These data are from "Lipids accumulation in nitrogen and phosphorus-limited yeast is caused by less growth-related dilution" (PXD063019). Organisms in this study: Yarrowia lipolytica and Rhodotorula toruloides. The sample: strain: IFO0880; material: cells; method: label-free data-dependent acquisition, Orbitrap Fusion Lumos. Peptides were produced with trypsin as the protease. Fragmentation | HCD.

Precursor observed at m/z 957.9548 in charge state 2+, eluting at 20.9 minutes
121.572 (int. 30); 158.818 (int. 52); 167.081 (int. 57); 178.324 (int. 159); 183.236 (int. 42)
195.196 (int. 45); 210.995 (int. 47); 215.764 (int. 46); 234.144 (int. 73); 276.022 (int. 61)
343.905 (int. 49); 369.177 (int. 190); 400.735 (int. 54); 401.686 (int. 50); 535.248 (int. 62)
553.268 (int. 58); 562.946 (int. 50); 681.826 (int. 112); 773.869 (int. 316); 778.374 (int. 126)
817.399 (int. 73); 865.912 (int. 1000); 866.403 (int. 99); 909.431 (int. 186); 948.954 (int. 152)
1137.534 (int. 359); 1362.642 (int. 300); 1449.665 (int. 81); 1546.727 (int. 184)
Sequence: PSPSPSPQPNSASTSASTSK - 0.90
Calculated mass: 1913.8967 Da
Share of listed intensity explained: 81%
Backbone bonds with an ion: 8 of 19
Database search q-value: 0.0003
Protein match: DNA-(apurinic or apyrimidinic site) endonuclease (FGENESH: predicted gene_2.439, A0A0K3C6V8)
Organism: Rhodotorula toruloides
Measured neutral mass: 1913.895 Da
Order taken from the database: P7-Q8, P9-T18, S19-K20
Assignments: 865.91 = y18(2+), 1137.53 = y12, 773.87 = y16(2+), 1362.64 = y14, 369.18 = b4, 909.43 = y19(2+), 1546.73 = y16, 948.95 = precursor-H2O(2+), 778.37 = b8, 681.83 = y14(2+), 1449.67 = y15, 817.40 = y17(2+), 234.14 = y2, 535.25 = b6-H2O, 553.27 = b6, 167.08 = b2-H2O